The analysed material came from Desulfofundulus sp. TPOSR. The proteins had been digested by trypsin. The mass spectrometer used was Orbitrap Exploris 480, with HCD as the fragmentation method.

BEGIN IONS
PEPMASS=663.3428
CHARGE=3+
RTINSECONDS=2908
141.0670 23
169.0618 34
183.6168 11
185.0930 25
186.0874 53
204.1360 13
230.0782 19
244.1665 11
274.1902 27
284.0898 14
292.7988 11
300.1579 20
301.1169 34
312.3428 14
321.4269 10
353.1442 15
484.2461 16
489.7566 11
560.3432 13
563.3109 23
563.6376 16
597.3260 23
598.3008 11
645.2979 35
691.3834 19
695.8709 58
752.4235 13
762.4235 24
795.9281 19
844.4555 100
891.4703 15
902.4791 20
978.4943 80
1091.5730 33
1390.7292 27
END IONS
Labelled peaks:
y2+ +GK: 204.1360
y5+ +EKV: 560.3432
y6+ +M: 691.3834
y7+ +A: 762.4235
y8+ +E: 891.4703
y9+ +S: 978.4943
y9++: 489.7566
y10+ +I: 1091.5730
y13+ +GEL: 1390.7292
y13++: 695.8709
y14++ +I: 752.4235
y15++ +S: 795.9281
y16++ +P: 844.4555
b2+ +AN: 186.0874
b3+ +D: 301.1169
b2-NH3+: 169.0618
b3-NH3+: 284.0898
int PS: 185.0930
int ND: 230.0782
int IGE: 300.1579
int PSIGE: 484.2461
int PSIGEL: 597.3260
Rank 1: ANDPSIGELISEAMEKVGK (confident, 99%)
Elemental formula: C84H142N22O31S; Precursor mass error: +6.7 ppm; Intensity explained: 74%; From protein: Chaperonin GroEL (groEL, A0A1M6E6S5); Residues: 152-170; Observed mass: 1987.007 Da; Termini: one end was not made by the enzyme; Order not fixed by the main ion series: A1-N2, G7-L9, E15-V17, G18-K19